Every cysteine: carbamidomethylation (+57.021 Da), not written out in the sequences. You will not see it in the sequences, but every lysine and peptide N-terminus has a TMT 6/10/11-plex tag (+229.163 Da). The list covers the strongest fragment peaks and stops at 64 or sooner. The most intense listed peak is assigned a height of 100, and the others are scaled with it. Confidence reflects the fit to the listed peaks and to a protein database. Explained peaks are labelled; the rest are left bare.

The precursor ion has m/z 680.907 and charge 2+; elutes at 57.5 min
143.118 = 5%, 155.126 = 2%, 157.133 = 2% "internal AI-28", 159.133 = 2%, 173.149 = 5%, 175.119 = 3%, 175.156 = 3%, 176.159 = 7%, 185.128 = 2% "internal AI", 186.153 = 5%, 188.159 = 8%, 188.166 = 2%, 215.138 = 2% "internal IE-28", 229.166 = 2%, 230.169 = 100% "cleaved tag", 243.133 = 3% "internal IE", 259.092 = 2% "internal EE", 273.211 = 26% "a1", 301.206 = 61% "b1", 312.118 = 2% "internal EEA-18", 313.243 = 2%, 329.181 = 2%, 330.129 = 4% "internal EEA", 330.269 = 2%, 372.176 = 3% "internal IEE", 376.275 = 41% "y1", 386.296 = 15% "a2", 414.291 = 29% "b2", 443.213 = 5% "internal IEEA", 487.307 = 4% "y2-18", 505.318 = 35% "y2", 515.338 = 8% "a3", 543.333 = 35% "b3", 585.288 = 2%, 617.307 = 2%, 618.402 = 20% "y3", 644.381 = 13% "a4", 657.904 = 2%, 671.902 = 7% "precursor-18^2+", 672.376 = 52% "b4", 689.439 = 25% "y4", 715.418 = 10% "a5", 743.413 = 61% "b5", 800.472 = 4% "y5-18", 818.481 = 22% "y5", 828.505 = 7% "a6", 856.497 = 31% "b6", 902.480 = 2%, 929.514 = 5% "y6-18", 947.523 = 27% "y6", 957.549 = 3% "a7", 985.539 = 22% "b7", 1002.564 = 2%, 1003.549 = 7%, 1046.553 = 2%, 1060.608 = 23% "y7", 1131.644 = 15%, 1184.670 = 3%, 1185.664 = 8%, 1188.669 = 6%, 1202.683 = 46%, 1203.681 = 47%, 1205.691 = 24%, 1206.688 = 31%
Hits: {"AIEEAIEK": 0.99}
Modifications: only the fixed ones
Theoretical neutral mass: 1359.8015 Da
Share of listed intensity explained: 74%
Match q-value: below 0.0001
Residues the ladder does not order: none

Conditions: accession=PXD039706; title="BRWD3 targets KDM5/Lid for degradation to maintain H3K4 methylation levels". Sample source (organism): Drosophila melanogaster. Sample details: material: embryos; time: 18-24 h after egg laying; extract: anti-HA immunoprecipitation; mixed conditions: BRWD3-HA IP and Oregon-R control IP, 3 replicates each. Digestion protease: trypsin. Setup: Orbitrap Fusion, HCD.